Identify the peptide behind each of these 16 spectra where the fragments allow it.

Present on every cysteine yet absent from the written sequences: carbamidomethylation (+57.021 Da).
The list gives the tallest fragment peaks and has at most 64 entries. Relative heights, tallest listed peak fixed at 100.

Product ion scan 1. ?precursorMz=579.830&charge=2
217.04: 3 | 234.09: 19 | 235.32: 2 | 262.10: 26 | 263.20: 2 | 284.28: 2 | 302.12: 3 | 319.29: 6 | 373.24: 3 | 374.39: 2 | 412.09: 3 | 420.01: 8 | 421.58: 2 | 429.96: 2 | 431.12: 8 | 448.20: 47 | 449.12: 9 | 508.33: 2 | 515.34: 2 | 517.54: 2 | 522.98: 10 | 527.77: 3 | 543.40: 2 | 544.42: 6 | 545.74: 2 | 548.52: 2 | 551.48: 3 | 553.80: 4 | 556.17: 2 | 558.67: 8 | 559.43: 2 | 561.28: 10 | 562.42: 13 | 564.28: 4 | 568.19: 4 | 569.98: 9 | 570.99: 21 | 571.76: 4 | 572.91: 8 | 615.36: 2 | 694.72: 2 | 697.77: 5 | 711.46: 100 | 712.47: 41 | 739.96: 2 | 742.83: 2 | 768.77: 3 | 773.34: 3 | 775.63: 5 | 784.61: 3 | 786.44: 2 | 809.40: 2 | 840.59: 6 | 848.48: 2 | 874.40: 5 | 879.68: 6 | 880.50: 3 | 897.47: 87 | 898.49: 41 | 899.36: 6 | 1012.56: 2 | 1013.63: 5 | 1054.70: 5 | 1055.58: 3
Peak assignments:
373.24,y3 +LIK
711.46,y7
840.59,y8 +E
897.47,y9 +G
522.98,y10 2+ +F
262.10,b2 +NF
319.29,b3 +G
448.20,b4 +E
786.44,b8
1012.56,b10 +LI
302.12,b3-NH3
431.12,b4-NH3
234.09,a2
570.99,parent-H2O 2+
449.12,b4 iso1
712.47,y7 iso1
898.49,y9 iso1
Peptide matches:
#1 NFGEPGAILIK, very strong
PTMs: none
Bond coverage: 6 of 10

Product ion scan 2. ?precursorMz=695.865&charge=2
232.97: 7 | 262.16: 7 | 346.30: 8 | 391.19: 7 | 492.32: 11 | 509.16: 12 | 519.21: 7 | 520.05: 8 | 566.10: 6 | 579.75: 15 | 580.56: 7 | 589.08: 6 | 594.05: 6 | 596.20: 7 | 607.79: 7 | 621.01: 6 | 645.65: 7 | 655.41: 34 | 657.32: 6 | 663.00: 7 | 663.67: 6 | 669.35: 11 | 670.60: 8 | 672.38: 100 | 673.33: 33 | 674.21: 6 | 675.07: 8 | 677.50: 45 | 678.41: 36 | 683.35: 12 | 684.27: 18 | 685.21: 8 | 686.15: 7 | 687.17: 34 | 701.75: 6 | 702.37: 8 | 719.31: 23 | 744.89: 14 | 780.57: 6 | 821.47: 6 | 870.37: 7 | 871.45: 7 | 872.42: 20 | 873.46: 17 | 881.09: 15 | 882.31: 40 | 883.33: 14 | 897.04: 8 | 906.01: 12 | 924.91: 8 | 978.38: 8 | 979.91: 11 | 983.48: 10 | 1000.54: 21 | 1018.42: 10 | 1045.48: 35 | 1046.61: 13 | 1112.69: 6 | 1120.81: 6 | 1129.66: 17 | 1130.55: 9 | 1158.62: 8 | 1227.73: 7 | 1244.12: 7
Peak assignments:
672.38,y6
872.42,y8 +SL
1000.54,y9 +Q
1129.66,y10 +E
262.16,b2 +FN
391.19,b3 +E
519.21,b4 +Q
719.31,b6 +SL
1018.42,b9 +PSD
983.48,y9-NH3
589.08,b5-NH3
702.37,b6-NH3
687.17,parent-H2O 2+
673.33,y6 iso1
1130.55,y10 iso1
Peptide matches:
#1 FNEQSLPSDLLK, very strong
PTMs: none
Bond coverage: 5 of 11

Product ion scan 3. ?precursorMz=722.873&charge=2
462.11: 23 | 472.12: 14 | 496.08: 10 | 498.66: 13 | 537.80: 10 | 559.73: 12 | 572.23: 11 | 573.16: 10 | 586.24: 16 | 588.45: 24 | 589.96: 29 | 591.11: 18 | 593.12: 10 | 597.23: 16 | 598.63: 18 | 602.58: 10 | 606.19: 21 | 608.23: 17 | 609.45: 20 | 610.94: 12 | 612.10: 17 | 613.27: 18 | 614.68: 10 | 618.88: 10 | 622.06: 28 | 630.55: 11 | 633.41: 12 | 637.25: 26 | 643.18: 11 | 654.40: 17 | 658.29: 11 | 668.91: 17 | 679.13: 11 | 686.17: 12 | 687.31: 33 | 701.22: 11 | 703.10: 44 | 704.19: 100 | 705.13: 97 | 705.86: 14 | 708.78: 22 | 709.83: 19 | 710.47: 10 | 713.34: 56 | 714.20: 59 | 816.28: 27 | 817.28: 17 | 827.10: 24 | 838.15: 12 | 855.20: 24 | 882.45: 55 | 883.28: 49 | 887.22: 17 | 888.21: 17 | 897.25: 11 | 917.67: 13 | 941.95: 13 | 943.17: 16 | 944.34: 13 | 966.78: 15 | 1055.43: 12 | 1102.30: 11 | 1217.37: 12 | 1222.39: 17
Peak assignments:
462.11,y4
589.96,y5 +Q
703.10,y6 +L
816.28,y7 +L
887.22,y8 +A
1102.30,y10 +NT
1217.37,y11 +D
687.31,y13 2+ +GV
855.20,b9
686.17,y6-NH3
612.10,b7-NH3
838.15,b9-NH3
817.28,y7 iso1
Peptide matches:
#1 AGVDNTALLQATDR, very strong
PTMs: none
Bond coverage: 8 of 13

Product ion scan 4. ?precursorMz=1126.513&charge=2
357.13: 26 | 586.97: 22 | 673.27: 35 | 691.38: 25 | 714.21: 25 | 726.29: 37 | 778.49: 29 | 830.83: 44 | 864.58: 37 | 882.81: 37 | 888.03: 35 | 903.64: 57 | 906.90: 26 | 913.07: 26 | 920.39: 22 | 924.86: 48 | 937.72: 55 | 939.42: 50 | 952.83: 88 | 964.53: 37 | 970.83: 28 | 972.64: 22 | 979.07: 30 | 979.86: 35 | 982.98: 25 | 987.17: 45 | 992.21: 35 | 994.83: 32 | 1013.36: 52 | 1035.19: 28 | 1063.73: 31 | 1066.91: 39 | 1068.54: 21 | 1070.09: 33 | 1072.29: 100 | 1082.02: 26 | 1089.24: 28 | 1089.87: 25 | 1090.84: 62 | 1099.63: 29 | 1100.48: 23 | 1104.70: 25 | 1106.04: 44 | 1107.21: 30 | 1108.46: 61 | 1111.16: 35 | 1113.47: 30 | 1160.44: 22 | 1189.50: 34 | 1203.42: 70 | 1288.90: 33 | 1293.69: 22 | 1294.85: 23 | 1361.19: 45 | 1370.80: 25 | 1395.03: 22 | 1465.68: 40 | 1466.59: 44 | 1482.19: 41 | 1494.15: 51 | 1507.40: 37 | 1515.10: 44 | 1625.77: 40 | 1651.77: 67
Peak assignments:
691.38,y7
778.49,y8 +S
964.53,y9 +W
1063.73,y10 +V
1293.69,y12 +TE
1465.68,y14 +DG
1651.77,y15 +W
1189.50,b10
1466.59,y14 iso1
Peptide matches:
#1 MILQDWDGTEVWSSGGEDVK, strong
PTMs: none
Bond coverage: 7 of 19

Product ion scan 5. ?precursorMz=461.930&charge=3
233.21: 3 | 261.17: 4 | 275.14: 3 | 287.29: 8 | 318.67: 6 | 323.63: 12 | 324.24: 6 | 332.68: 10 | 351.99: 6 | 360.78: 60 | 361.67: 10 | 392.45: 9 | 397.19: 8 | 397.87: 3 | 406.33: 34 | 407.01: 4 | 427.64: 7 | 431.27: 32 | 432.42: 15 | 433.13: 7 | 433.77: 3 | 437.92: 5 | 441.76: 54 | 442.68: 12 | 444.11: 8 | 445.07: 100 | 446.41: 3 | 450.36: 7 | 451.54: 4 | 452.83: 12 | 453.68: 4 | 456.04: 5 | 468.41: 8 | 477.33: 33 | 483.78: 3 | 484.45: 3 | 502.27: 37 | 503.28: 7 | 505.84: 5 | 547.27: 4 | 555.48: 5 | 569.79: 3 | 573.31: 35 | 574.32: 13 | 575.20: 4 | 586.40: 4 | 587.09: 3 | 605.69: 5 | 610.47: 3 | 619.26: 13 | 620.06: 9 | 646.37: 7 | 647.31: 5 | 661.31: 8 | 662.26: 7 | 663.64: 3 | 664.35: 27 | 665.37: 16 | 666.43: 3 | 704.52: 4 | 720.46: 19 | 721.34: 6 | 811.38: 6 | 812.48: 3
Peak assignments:
275.14,y2 +QK
431.27,y4 +GV
502.27,y5 +A
573.31,y6 +A
720.46,y7 +F
360.78,y7 2+
664.35,b7
332.68,b7 2+
811.38,b8 +F
406.33,b8 2+
441.76,b9 2+ +A
477.33,b10 2+ +A
505.84,b11 2+ +G
619.26,b13 2+ +VQ
547.27,b6-H2O
646.37,b7-H2O
323.63,b7-H2O 2+
397.19,b8-H2O 2+
503.28,y5 iso1
665.37,b7 iso1
721.34,y7 iso1
812.48,b8 iso1
Peptide matches:
#1 VHGLASVFAAGVQK, very strong
PTMs: none
Bond coverage: 7 of 13

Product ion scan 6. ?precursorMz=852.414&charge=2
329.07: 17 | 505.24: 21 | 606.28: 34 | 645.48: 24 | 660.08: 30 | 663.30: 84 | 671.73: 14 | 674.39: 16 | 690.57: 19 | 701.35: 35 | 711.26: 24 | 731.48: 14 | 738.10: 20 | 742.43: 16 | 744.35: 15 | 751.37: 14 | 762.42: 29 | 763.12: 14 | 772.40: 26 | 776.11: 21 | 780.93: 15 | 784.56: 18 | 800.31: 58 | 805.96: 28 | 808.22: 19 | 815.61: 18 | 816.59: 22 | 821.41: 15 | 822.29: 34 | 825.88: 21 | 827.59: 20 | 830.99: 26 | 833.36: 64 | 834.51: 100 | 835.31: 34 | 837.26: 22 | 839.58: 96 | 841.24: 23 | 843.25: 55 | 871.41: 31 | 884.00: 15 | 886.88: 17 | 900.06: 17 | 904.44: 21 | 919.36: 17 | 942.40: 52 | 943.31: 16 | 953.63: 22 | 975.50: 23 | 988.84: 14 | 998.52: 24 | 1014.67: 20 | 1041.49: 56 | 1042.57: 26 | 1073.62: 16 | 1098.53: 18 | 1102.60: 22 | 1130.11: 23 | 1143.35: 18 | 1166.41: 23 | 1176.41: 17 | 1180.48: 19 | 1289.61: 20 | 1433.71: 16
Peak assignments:
505.24,y4
606.28,y5 +T
663.30,y6 +G
762.42,y7 +V
833.36,y8 +A
904.44,y9 +A
975.50,y10 +A
674.39,y14 2+
800.31,b9
871.41,b10 +A
942.40,b11 +A
1041.49,b12 +V
1098.53,b13 +G
744.35,y7-H2O
711.26,b8-H2O
329.07,a4
701.35,a8
772.40,a9
843.25,parent-H2O 2+
943.31,b11 iso1
1042.57,b12 iso1
Peptide matches:
#1 [+42.0106]-SAGVEATAAAAVGTESNR, strong
PTMs: acetylation on the N-terminus
Bond coverage: 8 of 17

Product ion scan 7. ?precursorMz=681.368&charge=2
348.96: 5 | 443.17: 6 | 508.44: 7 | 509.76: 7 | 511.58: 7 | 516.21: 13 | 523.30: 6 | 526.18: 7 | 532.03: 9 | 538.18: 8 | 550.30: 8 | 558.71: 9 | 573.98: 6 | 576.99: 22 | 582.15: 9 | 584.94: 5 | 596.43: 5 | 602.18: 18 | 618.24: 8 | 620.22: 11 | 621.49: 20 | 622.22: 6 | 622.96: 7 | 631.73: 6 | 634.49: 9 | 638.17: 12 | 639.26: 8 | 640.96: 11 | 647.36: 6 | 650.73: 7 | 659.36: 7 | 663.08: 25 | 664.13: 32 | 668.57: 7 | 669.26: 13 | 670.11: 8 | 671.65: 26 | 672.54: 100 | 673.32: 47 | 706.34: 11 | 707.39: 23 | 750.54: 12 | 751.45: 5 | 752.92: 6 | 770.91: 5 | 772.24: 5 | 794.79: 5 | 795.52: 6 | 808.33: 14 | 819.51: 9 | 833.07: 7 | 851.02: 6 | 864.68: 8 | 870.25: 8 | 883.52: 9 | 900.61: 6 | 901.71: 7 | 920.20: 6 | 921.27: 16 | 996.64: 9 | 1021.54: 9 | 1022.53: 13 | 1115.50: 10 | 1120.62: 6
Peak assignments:
706.34,y6
819.51,y7 +I
1021.54,y9 +TT
1120.62,y10 +V
900.61,b8
526.18,b5-NH3
883.52,b8-NH3
996.64,b9-NH3
672.54,parent-H2O 2+
Peptide matches:
#1 QLVTTIEDISSR, very strong
PTMs: none
Bond coverage: 5 of 11

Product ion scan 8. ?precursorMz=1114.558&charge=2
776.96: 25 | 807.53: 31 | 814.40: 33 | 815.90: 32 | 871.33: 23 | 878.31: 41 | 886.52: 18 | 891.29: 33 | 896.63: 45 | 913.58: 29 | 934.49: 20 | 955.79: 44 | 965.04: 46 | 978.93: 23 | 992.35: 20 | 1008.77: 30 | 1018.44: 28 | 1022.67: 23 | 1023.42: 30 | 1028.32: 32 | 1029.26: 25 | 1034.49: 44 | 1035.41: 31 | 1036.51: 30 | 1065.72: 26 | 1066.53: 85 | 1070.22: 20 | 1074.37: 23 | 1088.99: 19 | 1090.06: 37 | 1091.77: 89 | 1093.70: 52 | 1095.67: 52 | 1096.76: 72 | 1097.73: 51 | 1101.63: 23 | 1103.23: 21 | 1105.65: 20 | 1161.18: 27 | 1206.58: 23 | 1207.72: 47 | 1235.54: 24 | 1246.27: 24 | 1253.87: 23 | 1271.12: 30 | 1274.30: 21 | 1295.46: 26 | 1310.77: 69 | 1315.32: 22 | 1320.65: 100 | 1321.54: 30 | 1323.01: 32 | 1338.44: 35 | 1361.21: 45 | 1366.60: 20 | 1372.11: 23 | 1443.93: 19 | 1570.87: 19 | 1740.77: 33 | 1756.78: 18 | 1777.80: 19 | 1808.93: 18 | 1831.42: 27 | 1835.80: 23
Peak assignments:
807.53,y7
878.31,y8 +A
992.35,y9 +N
1093.70,y10 +T
1206.58,y11 +I
1320.65,y12 +N
1570.87,y14 +SY
1756.78,y16 +GE
978.93,y18 2+ +LS
1835.80,b18
1070.22,y20-H2O 2+
1022.67,y19 2+ or b10
1105.65,parent-H2O 2+
1321.54,y12 iso1
Peptide matches:
#1 ALSLSGESYNITNADGEIVFK, very strong
PTMs: none
Bond coverage: 10 of 20

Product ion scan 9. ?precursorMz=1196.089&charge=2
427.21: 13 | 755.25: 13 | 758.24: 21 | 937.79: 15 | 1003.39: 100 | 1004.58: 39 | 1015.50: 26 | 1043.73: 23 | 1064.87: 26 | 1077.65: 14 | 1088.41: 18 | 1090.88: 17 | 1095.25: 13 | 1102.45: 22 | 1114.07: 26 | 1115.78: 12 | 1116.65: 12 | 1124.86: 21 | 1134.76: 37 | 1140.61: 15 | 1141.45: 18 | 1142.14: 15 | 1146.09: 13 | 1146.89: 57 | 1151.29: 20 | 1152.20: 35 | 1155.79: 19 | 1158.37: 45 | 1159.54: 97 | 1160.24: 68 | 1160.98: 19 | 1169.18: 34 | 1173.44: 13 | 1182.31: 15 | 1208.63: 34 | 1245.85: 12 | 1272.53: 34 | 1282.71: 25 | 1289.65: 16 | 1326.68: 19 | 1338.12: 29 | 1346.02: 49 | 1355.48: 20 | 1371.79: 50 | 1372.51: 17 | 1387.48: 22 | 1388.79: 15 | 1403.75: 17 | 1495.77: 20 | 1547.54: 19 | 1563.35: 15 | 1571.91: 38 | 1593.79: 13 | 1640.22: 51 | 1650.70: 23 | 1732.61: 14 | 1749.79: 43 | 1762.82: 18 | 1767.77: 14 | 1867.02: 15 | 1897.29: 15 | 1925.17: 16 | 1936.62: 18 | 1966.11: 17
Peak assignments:
1003.39,y9
1102.45,y10 +V
1650.70,y15
1936.62,y18 +ATN
1289.65,b12
1388.79,b13 +V
755.25,y6-NH3
1159.54,b11-NH3
1272.53,b12-NH3
1749.79,b17-NH3
427.21,a4
1004.58,y9 iso1
Peptide matches:
#1 IVELATNSFSNLVSSGFESDFK, weak

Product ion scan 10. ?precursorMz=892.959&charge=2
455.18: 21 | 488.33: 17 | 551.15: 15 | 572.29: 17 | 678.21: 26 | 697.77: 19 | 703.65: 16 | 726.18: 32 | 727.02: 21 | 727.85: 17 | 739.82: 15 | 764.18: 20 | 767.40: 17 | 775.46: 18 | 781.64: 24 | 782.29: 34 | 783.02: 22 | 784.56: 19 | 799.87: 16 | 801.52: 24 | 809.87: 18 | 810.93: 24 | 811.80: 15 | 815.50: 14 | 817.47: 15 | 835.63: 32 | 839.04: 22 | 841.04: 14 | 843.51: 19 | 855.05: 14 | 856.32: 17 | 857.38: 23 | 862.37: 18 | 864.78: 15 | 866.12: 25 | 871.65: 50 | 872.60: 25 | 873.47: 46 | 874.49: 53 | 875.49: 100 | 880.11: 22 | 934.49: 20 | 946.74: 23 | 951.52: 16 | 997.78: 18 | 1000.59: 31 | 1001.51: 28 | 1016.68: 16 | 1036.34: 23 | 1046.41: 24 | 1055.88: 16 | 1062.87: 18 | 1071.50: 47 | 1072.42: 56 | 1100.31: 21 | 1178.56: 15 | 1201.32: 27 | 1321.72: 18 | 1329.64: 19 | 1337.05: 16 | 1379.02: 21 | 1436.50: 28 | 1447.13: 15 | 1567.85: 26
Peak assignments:
572.29,y5
871.65,y8 +GEL
1000.59,y9 +E
1071.50,y10 +A
1321.72,y12 +SY
551.15,b6
1100.31,b11
1567.85,b15
767.40,b8-H2O
872.60,y8 iso1
Peptide matches:
#1 FASTGSYAEGELQLIAK, very strong
PTMs: none
Bond coverage: 8 of 16

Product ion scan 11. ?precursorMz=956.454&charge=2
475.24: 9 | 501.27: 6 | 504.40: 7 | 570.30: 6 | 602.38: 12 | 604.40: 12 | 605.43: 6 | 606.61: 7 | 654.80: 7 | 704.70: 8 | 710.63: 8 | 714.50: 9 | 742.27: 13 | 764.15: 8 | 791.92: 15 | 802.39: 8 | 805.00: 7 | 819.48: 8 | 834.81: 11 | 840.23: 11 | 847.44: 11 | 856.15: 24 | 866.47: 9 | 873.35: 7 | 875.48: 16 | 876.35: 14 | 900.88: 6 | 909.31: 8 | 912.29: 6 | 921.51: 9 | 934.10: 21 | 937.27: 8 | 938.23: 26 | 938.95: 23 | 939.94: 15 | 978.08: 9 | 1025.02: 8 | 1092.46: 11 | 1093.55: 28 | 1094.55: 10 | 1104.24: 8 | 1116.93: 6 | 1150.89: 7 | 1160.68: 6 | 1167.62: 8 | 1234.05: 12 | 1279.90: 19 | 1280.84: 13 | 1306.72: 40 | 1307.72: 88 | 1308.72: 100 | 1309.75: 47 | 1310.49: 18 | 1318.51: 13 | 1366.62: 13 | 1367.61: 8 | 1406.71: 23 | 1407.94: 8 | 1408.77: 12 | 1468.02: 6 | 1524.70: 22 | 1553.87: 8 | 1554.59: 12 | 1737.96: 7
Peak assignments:
501.27,y4
921.51,y8
1093.55,y10 +GD
1366.62,y12 +SW
1524.70,y14 +GT
856.15,y15 2+ +W
819.48,b7
876.35,b8 +G
1737.96,b16
802.39,b7-NH3
1094.55,y10 iso1
1367.61,y12 iso1
Peptide matches:
#1 NSWGTSWGDSGYINLVR, very strong
PTMs: none
Bond coverage: 8 of 16

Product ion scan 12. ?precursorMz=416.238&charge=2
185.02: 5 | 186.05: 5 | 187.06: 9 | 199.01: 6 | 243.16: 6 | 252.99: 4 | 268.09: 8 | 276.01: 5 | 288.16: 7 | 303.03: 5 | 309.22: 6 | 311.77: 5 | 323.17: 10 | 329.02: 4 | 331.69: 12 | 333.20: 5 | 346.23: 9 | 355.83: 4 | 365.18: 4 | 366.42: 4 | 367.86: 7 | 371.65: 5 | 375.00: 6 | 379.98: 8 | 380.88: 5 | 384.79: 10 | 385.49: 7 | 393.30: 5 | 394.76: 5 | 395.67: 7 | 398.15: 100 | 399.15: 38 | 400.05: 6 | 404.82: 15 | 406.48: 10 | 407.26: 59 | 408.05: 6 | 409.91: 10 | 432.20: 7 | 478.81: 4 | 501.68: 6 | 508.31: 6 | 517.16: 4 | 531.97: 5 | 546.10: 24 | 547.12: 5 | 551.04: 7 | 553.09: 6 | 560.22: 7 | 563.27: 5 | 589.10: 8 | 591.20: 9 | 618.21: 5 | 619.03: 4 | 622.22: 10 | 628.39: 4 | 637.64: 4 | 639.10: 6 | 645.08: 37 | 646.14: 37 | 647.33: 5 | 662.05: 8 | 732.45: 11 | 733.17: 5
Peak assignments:
276.01,y2 +TR
375.00,y3 +V
432.20,y4 +G
546.10,y5 +N
645.08,y6 +V
323.17,y6 2+
732.45,y7 +S
187.06,b2 +VS
268.09,b3-H2O
407.26,parent-H2O 2+
547.12,y5 iso1
Peptide matches:
#1 VSVNGVTR, very strong
PTMs: none
Bond coverage: 6 of 7

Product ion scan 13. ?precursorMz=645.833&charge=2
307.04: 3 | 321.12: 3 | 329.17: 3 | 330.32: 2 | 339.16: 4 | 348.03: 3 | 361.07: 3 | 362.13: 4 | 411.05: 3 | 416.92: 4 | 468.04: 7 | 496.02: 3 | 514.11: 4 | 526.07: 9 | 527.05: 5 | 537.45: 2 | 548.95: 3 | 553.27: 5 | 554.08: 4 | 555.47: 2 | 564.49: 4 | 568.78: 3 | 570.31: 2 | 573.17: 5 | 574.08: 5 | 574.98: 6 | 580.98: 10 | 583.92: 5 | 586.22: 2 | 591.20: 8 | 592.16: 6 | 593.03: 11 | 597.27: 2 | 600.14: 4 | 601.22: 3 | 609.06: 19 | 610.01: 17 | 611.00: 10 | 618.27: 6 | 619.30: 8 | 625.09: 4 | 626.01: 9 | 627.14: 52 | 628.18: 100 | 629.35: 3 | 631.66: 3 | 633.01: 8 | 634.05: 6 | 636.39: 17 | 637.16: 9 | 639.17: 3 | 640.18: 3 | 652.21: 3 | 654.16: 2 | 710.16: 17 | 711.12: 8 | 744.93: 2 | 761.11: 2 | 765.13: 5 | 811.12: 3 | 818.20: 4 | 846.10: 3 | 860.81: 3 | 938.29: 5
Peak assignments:
411.05,y3 +YTK
526.07,y4 +D
639.17,y5 +I
710.16,y6 +A
938.29,y8 +DI
468.04,b5
580.98,b6 +I
652.21,b7 +A
765.13,b8 +I
711.12,y6 iso1
Peptide matches:
#1 [-17.0265]-QLGADIAIDYTK, strong
PTMs: cyclisation to pyroglutamate on the N-terminus
Bond coverage: 6 of 11

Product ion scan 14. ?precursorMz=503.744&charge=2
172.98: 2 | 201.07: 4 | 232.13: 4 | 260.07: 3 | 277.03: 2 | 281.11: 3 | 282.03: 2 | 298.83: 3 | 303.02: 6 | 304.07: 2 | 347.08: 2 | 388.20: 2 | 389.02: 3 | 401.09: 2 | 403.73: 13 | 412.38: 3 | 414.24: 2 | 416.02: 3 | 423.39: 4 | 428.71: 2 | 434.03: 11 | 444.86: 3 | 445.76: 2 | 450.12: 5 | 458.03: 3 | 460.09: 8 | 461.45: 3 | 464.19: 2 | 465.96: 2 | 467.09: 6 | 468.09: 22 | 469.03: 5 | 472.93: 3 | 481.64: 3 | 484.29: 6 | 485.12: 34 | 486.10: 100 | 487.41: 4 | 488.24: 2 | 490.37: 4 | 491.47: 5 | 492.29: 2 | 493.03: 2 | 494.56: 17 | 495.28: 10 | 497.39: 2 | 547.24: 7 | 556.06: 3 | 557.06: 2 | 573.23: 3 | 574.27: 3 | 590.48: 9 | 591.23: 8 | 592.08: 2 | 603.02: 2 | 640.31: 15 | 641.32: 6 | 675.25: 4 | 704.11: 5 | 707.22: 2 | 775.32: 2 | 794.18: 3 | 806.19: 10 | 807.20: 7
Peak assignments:
232.13,y2 +GR
303.02,y3 +A
434.03,y4 +M
547.24,y5 +L
675.25,y6 +Q
806.19,y7 +M
403.73,y7 2+
468.09,y8 2+ +E
201.07,b2 +AE
460.09,b4 +MQ
573.23,b5 +L
704.11,b6 +M
775.32,b7 +A
556.06,b5-NH3
172.98,a2
494.56,parent-H2O 2+
807.20,y7 iso1
Peptide matches:
#1 AEMQLMAGR, very strong
PTMs: none
Bond coverage: 7 of 8

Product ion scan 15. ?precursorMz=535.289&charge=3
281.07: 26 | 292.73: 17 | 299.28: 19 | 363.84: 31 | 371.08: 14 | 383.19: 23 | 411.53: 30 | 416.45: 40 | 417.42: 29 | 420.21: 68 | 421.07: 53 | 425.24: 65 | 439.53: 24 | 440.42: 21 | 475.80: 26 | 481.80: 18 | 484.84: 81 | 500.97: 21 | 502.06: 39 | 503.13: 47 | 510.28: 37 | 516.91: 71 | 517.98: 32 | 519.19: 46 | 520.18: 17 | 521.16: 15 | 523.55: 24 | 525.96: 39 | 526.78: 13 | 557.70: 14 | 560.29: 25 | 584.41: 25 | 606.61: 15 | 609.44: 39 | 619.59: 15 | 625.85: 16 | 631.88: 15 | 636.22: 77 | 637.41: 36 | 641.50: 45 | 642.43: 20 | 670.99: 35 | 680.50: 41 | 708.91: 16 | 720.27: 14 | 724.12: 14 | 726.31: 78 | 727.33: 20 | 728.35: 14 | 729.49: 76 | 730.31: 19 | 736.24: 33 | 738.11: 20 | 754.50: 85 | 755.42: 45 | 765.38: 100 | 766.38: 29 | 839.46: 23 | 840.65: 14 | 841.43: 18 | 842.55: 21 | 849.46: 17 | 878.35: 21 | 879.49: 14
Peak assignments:
636.22,y6
765.38,y7 +E
383.19,y7 2+
878.35,y8 +I
439.53,y8 2+
726.31,b7
363.84,b7 2+
839.46,b8 +I
420.21,b8 2+
484.84,b9 2+ +E
729.49,b14 2+
637.41,y6 iso1
727.33,b7 iso1
766.38,y7 iso1
840.65,b8 iso1
879.49,y8 iso1
Peptide matches:
#1 HVVFGSVIEGM[+15.9949]SVVK, strong
PTMs: oxidation on M11
Bond coverage: 4 of 14

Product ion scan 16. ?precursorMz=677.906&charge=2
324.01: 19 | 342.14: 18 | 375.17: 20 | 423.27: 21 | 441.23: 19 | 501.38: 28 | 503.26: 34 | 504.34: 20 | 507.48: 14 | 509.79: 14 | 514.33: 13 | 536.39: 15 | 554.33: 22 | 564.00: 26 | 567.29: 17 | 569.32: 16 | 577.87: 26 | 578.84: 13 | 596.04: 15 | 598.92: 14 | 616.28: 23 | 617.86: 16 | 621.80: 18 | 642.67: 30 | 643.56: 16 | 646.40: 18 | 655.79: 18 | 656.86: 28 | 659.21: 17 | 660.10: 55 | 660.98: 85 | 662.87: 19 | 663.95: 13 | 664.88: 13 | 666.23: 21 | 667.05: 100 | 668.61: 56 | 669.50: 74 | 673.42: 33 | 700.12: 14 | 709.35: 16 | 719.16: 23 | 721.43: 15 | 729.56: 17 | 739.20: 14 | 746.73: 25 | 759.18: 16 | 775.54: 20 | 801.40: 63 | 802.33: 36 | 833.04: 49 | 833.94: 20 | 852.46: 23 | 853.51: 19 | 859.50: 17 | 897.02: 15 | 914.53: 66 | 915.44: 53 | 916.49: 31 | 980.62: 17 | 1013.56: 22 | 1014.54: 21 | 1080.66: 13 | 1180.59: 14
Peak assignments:
375.17,y3 +VTR
503.26,y4 +Q
616.28,y5 +L
673.42,y6 +G
801.40,y7 +Q
914.53,y8 +I
1013.56,y9 +V
507.48,y9 2+
564.00,y10 2+ +L
342.14,b3 +EVL
441.23,b4 +V
554.33,b5 +I
852.46,b8 +QGL
980.62,b9 +Q
1180.59,b11 +VT
423.27,b4-H2O
536.39,b5-H2O
721.43,b7-H2O
668.61,parent-H2O 2+
802.33,y7 iso1
Peptide matches:
#1 EVLVIQGLQVTR, very strong
PTMs: none
Bond coverage: 9 of 11

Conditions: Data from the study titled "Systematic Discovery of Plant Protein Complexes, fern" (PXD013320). Sample from Ceratopteris richardii. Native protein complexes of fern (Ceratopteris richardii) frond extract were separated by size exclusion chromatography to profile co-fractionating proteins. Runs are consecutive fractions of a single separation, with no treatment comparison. Protein cleavage by trypsin. The instrument was Orbitrap Fusion. MS2 resolution: low (0.5 m/z tolerance).